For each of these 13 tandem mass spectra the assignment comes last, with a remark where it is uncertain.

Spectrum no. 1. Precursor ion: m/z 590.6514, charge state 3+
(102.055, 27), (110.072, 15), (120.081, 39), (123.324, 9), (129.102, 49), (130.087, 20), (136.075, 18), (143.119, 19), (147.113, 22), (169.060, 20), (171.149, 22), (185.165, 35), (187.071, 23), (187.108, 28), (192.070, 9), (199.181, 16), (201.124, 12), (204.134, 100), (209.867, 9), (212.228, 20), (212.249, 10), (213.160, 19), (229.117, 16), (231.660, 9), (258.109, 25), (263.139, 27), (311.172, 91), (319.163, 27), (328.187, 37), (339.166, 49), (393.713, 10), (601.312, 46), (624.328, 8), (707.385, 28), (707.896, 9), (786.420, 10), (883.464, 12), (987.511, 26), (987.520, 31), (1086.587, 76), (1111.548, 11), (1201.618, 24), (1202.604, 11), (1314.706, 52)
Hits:
  EGAVVIDVGVNRLEN(+0.98)GK [very strong]
What each peak is: 204.13 y2 | 1086.59 y10 | 1314.71 y12 | 129.10 y1-H2O | 339.17 b4-H2O | 601.31 y11++ | 328.19 int(VID) | 185.17 int(VI-CO) | 987.52 y9 | 707.39 y13++ | 187.11 y2-NH3 | 102.06 a1 | 319.16 y3 | 258.11 b3 | 1201.62 y11 | 187.07 b2 | 147.11 y1 | 169.06 b2-H2O | 130.09 y1-NH3 | 213.16 int(VI) | 229.12 int(ID) | 201.12 int(ID-CO)

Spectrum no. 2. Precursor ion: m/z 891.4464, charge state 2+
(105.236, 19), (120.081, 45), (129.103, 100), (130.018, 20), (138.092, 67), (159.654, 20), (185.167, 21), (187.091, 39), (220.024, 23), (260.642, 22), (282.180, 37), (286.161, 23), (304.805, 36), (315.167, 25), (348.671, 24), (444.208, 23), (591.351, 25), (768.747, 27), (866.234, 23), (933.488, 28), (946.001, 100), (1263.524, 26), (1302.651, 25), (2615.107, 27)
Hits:
  KNEM(+15.99)AERSDLFISPK as its M+1 isotope [weak]
What each peak is: 129.10 y1-H2O | 120.08 imm(F) | 591.35 y5

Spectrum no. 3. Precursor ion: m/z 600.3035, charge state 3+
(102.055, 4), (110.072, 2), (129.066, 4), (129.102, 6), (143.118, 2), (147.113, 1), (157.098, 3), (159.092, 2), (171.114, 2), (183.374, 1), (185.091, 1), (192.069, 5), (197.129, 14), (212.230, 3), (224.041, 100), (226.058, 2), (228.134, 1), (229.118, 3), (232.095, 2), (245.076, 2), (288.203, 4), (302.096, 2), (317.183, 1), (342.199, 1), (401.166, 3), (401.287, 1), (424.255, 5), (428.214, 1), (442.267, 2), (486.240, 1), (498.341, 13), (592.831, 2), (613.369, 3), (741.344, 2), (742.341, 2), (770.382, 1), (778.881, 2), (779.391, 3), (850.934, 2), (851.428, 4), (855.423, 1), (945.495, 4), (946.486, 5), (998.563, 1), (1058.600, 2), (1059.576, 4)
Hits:
  EIENEWEQKDPLVR(+14.02) [weak]
What each peak is: 498.34 y4 | 102.06 a1 | 288.20 y2 | 613.37 y5 | 159.09 imm(W) | 778.88 y12++ | 592.83 y9++ | 770.38 y12-NH3++ | 998.56 y8 | 401.29 y3

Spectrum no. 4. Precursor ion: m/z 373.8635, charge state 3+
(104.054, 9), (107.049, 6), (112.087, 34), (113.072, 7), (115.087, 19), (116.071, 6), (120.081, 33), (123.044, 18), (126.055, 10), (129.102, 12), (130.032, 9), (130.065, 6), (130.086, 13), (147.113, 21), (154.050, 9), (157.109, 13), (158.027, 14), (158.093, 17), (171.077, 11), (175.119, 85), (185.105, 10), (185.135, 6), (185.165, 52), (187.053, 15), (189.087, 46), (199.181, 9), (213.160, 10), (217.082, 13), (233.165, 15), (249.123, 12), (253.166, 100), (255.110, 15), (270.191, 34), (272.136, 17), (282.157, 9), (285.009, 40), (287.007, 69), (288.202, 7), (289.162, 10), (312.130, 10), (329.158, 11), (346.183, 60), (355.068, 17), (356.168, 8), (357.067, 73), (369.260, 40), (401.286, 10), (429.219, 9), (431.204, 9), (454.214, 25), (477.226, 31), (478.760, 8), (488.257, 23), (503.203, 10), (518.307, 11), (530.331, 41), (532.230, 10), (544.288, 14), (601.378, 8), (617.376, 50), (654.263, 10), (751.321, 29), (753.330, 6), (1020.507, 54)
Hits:
  VLRQMC[+71.0371]E[+14.0157]R [very weak]
What each peak is: 175.12 y1 | 1020.51 y7 | 185.17 a2 | 369.26 b3 | 112.09 imm(R-NH3) | 751.32 y5 | 454.21 y6++ | 158.09 y1-NH3 | 157.11 y1-H2O | 213.16 b2 | 104.05 imm(M) | 185.14 b3++

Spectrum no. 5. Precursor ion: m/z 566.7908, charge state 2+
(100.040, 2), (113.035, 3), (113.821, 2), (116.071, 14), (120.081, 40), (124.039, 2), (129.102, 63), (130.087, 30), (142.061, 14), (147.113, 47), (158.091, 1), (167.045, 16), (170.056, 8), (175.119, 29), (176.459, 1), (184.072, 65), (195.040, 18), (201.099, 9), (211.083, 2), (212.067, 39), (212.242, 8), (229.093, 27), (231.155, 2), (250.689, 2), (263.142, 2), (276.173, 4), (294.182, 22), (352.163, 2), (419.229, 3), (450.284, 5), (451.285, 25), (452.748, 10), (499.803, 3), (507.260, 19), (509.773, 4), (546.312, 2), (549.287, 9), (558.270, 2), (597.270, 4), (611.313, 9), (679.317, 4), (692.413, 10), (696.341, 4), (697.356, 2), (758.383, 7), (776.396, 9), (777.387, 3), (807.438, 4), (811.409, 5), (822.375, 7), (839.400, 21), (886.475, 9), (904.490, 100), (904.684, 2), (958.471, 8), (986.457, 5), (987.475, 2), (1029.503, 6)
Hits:
  NNPDRVE(+14.02)FK [strong]
What each peak is: 904.49 y7 | 129.10 y1-H2O | 147.11 y1 | 120.08 imm(F) | 212.07 b2-NH3 | 130.09 y1-NH3 | 229.09 b2 | 294.18 y2 | 839.40 b7 | 692.41 y5 | 452.75 y7++ | 201.10 a2 | 886.48 y7-H2O | 611.31 int(PDRVE(+14.02)) | 758.38 int(PDRVE(+14.02)F) | 822.38 b7-NH3 | 811.41 a7 | 509.77 y8++ | 807.44 y6 | 696.34 b6 | 276.17 y2-H2O | 679.32 b6-NH3 | 597.27 b5 | 419.23 y3-H2O | 211.08 b2-H2O

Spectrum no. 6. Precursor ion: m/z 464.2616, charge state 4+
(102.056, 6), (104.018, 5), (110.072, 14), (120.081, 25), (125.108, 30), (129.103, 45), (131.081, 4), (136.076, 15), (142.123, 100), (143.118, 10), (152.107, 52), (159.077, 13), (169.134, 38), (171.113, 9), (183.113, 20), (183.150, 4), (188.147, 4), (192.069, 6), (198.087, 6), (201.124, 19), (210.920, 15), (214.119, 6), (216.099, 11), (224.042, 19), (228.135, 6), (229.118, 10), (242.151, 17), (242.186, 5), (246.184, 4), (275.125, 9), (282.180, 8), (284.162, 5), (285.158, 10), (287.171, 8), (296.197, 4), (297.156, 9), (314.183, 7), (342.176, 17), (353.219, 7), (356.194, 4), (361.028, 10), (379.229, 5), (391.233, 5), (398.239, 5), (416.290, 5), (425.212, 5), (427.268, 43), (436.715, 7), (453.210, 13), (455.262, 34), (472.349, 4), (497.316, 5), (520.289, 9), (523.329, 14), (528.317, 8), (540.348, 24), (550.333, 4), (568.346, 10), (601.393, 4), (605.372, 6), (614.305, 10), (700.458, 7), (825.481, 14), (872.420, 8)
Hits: unassigned

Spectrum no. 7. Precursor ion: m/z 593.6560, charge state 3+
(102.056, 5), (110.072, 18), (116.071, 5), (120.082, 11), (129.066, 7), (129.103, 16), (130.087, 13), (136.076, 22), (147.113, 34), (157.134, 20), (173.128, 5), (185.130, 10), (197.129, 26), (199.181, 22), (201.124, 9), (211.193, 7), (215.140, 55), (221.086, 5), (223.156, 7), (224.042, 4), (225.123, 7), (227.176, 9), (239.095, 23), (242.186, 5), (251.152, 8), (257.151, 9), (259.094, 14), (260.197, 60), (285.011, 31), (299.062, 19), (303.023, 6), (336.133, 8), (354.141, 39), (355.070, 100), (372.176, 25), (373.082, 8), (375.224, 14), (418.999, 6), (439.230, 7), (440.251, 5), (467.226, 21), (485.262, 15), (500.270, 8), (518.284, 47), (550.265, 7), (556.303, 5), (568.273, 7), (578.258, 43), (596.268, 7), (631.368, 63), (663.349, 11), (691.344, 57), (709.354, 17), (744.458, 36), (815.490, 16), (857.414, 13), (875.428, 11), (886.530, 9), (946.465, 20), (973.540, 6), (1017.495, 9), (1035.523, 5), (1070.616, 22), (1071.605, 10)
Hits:
  EISEHIPSAALIE(+14.02)DIK [strong]
What each peak is: 631.37 y5 | 260.20 y2 | 691.34 b6-H2O | 215.14 a2 | 518.28 y4 | 578.26 b5-H2O | 354.14 int(SEH) | 744.46 y6 | 147.11 y1 | 372.18 int(IE(+14.02)D) | 1070.62 y10 | 199.18 int(LI-CO) | 467.23 int(ISEH) | 946.47 b9-H2O | 157.13 int(AL-CO) | 110.07 imm(H) | 709.35 b6 | 129.10 y1-H2O | 815.49 y7 | 485.26 int(LIE(+14.02)D) | 375.22 y3 | 259.09 int(E(+14.02)D) | 130.09 y1-NH3 | 875.43 b8-H2O | 185.13 int(AL) | 227.18 int(LI) | 201.12 int(IS) | 1017.50 b10-H2O | 886.53 y8 | 257.15 int(IE(+14.02)) | 500.27 y4-H2O | 336.13 int(SEH-H2O) | 251.15 int(HI) | 225.12 b2-H2O | 596.27 b5 | 223.16 int(HI-CO) | 568.27 a5 | 242.19 y2-H2O | 440.25 int(PSAAL) | 102.06 a1 | 1035.52 b10 | 173.13 int(IS-CO)

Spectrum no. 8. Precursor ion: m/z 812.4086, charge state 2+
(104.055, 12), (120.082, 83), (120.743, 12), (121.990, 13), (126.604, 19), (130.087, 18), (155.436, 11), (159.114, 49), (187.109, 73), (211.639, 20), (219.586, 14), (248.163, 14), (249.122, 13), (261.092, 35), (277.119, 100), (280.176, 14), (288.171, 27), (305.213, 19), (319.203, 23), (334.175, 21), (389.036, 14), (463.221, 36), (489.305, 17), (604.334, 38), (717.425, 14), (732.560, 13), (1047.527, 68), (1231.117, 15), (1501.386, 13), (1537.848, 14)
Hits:
  DELFASLRDETAQK as its M+1 isotope [weak]
What each peak is: 120.08 imm(F) | 1047.53 b9 | 130.09 y1-NH3

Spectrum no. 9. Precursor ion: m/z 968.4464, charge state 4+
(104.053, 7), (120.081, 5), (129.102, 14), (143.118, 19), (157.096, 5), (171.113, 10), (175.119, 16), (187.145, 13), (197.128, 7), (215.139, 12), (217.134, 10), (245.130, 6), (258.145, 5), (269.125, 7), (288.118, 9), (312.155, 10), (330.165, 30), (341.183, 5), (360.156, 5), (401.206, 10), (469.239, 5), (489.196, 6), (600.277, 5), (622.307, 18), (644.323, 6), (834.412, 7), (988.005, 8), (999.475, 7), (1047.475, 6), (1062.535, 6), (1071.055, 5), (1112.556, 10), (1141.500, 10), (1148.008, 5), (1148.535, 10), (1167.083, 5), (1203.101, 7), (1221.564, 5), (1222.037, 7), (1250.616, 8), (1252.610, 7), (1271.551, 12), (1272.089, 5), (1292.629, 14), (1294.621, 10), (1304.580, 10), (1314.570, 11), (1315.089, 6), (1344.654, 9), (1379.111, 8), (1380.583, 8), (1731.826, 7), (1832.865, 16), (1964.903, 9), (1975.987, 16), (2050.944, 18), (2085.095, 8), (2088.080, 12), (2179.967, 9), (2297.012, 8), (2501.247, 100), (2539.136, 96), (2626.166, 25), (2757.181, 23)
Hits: no confident match

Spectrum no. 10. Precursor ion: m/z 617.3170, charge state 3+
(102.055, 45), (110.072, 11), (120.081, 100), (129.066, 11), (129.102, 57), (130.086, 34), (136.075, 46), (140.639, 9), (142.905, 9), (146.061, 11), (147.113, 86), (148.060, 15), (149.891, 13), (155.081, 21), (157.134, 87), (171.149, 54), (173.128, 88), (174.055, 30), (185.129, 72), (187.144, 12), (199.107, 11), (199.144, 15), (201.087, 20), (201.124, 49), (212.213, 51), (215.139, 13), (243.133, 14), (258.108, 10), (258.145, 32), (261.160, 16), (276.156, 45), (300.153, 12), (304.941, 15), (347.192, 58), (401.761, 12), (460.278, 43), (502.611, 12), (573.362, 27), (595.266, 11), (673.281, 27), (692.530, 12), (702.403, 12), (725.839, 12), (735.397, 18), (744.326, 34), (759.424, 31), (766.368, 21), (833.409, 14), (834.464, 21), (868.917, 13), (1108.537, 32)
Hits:
  LAETLVDPETGEILAEK with a sodium ion in place of a proton (+21.982 Da) (unlocalised) [strong]
What each peak is: 157.13 a2 | 147.11 y1 | 185.13 b2 | 347.19 y3 | 129.10 y1-H2O | 276.16 y2 | 102.06 imm(E) | 460.28 y4 | 130.09 y1-NH3 | 258.15 y2-H2O | 759.42 y7 | 573.36 y5 | 833.41 y15++ | 702.40 y6

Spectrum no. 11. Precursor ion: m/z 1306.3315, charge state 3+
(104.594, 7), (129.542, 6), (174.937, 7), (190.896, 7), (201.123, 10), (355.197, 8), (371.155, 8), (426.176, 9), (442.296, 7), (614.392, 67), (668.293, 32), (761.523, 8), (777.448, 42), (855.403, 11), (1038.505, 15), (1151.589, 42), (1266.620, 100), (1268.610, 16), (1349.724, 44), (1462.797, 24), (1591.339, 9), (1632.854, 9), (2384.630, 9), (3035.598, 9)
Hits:
  RHMQN(+0.98)GVTLIDPMNTYISPDAVIGSDTVIYPGTVIK [moderate]
What each peak is: 1266.62 b11 | 614.39 y6 | 1349.72 y13 | 1151.59 b10 | 777.45 y7 | 668.29 b5 | 1462.80 y14 | 1038.51 b9 | 855.40 b15++ | 201.12 int(VT) | 355.20 int(PGTV) | 371.16 int(SPDA) | 442.30 y4-H2O

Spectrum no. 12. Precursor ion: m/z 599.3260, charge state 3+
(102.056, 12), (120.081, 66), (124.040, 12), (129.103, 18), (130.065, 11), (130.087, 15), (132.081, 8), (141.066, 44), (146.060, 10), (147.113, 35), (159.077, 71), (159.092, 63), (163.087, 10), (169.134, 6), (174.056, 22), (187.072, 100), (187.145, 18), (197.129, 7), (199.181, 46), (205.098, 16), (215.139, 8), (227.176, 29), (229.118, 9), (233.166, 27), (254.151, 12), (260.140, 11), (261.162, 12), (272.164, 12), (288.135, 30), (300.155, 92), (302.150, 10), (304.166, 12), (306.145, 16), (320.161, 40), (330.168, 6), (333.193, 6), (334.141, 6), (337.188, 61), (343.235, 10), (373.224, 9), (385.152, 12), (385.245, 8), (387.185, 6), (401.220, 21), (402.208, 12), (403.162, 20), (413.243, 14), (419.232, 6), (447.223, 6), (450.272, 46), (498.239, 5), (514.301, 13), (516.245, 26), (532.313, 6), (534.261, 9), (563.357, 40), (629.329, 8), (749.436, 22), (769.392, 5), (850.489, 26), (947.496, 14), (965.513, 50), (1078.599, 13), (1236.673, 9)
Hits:
  GELLFGTIDTWLIW(+3.99)K [strong]
What each peak is: 187.07 b2 | 300.16 b3 | 159.08 a2 | 120.08 imm(F) | 159.09 imm(W) | 337.19 y2 | 965.51 y7 | 199.18 int(LL-CO) | 450.27 y3 | 563.36 y4 | 320.16 y2-NH3 | 147.11 y1 | 288.14 int(TW) | 227.18 int(LL) | 233.17 int(LF-CO) | 516.25 int(IDTW) | 850.49 y6 | 749.44 y5 | 401.22 int(TWL) | 403.16 int(DTW) | 129.10 y1-H2O | 187.15 int(TI-CO) | 205.10 int(FG) | 306.15 int(FGT) | 130.09 y1-NH3 | 413.24 b4 | 947.50 y7-H2O | 1078.60 y8 | 514.30 int(TWLI) | 304.17 int(IW(+3.99)) | 272.16 a3 | 102.06 imm(E) | 261.16 int(LF) | 385.15 int(DTW-H2O) | 260.14 int(TW-CO) | 229.12 int(ID) | 1236.67 y10 | 385.25 a4 | 215.14 int(TI) | 197.13 int(TI-H2O) | 419.23 int(LFGT) | 330.17 int(TID) | 387.19 int(GTID)

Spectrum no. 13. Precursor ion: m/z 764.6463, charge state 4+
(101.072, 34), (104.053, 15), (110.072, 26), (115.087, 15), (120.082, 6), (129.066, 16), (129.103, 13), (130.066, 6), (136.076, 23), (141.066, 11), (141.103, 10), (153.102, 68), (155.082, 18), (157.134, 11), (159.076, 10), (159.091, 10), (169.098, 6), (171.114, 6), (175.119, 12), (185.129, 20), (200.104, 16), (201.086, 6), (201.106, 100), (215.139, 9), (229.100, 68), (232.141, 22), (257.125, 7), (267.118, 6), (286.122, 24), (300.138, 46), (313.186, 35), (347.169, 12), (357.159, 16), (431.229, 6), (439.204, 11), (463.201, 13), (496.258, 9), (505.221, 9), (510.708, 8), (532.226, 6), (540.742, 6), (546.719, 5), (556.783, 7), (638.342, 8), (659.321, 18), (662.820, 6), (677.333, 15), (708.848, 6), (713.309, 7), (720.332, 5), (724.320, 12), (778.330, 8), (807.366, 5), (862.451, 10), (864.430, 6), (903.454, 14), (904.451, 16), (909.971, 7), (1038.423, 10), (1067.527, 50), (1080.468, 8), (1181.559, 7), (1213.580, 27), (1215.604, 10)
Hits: no confident match

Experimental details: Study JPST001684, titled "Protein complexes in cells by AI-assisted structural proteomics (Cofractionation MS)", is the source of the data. The origin of the sample is Bacillus subtilis subsp. subtilis str. 168. The study maps protein–protein interactions in Bacillus subtilis by combining in-cell crosslinking MS, co-fractionation MS and AlphaFold-Multimer structure prediction. In this co-fractionation dataset, lysates of cells crosslinked in vivo with DSSO and of untreated cells (three replicates each) were separated by size exclusion chromatography and fractions analysed by label-free LC-MS/MS to compare co-elution profiles. Cleavage enzyme: trypsin. Acquisition instrument: Q Exactive.